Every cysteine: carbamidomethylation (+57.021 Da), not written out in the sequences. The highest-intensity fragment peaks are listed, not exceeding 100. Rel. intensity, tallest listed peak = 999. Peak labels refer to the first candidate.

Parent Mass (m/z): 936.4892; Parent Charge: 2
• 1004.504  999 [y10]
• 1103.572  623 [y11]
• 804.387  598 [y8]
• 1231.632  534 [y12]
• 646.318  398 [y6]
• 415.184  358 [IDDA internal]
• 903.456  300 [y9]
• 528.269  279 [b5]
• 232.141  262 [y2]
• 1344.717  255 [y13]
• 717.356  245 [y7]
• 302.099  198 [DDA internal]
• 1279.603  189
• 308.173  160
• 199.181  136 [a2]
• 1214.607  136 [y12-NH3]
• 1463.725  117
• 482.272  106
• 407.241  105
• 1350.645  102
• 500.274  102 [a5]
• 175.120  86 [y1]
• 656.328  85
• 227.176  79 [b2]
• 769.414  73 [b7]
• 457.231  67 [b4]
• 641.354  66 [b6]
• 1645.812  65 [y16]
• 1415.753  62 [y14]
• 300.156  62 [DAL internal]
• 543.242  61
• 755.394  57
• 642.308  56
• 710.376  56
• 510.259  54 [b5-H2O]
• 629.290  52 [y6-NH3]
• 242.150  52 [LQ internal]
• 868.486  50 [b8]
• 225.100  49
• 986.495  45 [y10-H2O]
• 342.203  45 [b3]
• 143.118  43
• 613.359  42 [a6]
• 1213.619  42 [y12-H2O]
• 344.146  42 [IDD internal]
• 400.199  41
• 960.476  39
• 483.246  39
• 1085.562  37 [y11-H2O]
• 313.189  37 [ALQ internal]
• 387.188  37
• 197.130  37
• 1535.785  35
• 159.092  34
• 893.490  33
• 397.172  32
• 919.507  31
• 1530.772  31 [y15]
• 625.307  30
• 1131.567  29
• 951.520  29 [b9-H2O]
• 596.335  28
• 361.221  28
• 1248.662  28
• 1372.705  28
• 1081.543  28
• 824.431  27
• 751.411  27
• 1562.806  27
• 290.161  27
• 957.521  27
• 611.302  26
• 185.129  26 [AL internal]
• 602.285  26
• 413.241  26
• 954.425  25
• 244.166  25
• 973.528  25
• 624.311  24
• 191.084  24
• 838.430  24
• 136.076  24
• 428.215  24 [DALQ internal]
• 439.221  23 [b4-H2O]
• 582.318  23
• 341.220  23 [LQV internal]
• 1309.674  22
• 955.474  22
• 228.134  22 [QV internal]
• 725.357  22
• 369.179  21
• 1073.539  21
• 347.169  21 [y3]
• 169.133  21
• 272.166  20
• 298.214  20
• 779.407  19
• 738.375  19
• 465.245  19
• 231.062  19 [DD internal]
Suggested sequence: LIDDALQVTVSAPTTDGR
Posterior probability: 99%
Elemental formula: C79H134N22O30
Calculated mass: 1870.9636 Da
Precursor mass error: +0.1 ppm
Explained intensity: 74%
Backbone bonds with an ion: 14 of 17
Protein: Serine-protein kinase RsbW (rsbW1, A0ABY3YYJ6)
Residues: 76-93
Observed mass: 1870.964 Da

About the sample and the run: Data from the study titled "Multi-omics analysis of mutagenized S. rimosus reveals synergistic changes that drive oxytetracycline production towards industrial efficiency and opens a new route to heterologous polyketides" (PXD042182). This sample is of Streptomyces rimosus subsp. rimosus origin. Experimental condition: material: cells. The proteins were cleaved with trypsin. Instrument: Q Exactive HF. Fragment m/z values are singly charged equivalents where a charge could be assigned, and as recorded otherwise.